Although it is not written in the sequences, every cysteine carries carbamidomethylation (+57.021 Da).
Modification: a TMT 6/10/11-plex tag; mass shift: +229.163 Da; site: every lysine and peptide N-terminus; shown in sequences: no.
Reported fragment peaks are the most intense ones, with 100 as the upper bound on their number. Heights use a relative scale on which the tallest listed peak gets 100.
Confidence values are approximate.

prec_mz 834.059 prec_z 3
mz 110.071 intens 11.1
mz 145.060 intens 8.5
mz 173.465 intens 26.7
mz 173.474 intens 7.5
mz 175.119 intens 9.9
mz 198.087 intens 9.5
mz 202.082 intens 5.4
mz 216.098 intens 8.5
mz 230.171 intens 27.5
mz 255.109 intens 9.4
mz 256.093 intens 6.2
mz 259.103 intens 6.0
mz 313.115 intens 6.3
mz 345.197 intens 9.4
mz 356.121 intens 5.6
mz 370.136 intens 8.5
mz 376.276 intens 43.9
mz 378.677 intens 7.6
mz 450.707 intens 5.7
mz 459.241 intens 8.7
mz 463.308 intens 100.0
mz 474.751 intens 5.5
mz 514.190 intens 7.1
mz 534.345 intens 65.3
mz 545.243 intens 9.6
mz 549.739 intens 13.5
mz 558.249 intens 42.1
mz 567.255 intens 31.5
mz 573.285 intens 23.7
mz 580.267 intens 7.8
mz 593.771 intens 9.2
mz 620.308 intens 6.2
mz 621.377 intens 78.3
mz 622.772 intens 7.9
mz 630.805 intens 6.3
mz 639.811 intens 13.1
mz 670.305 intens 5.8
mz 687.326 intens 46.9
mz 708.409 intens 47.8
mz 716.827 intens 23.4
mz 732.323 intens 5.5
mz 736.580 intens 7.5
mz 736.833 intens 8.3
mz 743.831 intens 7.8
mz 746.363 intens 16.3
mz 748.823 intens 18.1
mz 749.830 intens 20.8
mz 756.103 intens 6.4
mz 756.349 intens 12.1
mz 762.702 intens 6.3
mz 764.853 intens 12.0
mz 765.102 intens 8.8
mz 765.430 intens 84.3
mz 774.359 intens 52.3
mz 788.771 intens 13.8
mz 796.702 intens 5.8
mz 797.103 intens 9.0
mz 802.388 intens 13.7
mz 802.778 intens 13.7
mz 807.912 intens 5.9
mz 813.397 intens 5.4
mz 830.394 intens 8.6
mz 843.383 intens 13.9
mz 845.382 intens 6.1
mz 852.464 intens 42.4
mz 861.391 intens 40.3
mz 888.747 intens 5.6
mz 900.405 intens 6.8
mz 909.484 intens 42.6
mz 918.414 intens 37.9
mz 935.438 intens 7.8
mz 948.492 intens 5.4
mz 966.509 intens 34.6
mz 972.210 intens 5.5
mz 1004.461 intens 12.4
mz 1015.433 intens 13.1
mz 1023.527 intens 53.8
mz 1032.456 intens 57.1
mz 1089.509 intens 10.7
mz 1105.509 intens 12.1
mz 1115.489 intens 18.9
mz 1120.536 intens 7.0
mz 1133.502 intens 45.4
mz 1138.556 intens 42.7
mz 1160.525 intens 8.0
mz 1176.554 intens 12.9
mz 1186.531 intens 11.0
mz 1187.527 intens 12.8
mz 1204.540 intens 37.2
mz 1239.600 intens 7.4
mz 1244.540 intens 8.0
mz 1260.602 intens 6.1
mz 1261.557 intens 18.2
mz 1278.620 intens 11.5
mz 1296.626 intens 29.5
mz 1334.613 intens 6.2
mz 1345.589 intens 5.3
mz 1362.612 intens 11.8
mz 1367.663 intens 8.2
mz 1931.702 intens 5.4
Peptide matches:
  DNNNSSGNTAGTN[Deamidated]GGGSGSSASK [98%]
PTMs: deamidation on N13
Chemical formula: C90[13C]8H160N30[15N]2O44
Backbone bonds with an ion: 22 of 22
Taxon: Chaetomium thermophilum
Order taken from the database: none
Peak assignments: 145.060 is SG internal, 198.087 is NT-H2O internal, 202.082 is NS internal, 216.098 is NT internal, 230.171 is cleaved tag, 259.103 is SGN internal, 345.197 is b1, 376.276 is y1, 459.241 is b2, 463.308 is y2, 474.751 is y9-H2O(2+), 534.345 is y3, 573.285 is b3, 620.308 is y12(2+), 621.377 is y4, 639.811 is y13-H2O(2+), 670.305 is b4-NH3, 687.326 is b4, 708.409 is y5, 746.363 is a5, 756.349 is b5-H2O, 765.430 is y6, 774.359 is b5, 843.383 is b6-H2O, 852.464 is y7, 861.391 is b6, 900.405 is b7-H2O, 909.484 is y8, 918.414 is b7, 948.492 is y9-H2O, 966.509 is y9, 1004.461 is a8, 1015.433 is b8-NH3, 1023.527 is y10, 1032.456 is b8, 1105.509 is a9, 1115.489 is b9-H2O, 1120.536 is y11-H2O, 1133.502 is b9, 1138.556 is y11, 1186.531 is b10-H2O, 1187.527 is b10-H2O 13C, 1204.540 is b10, 1239.600 is y12, 1244.540 is b11-NH3, 1261.557 is b11, 1278.620 is y13-H2O, 1296.626 is y13, 1334.613 is a12, 1345.589 is b12-NH3, 1362.612 is b12, 1367.663 is y14

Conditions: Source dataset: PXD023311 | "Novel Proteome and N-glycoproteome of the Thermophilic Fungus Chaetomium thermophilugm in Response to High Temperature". Derived from Thermochaetoides thermophila. Experimental condition: strain: CGMCC 3.17990; material: mycelium; medium: CCM medium; time: 3 days growth; temperature: 30, 50 and 55 °C mixed in one TMT set; fraction: 4. The digestion used trypsin. For these measurements the instrument was Q Exactive Plus and fragmentation was done by HCD.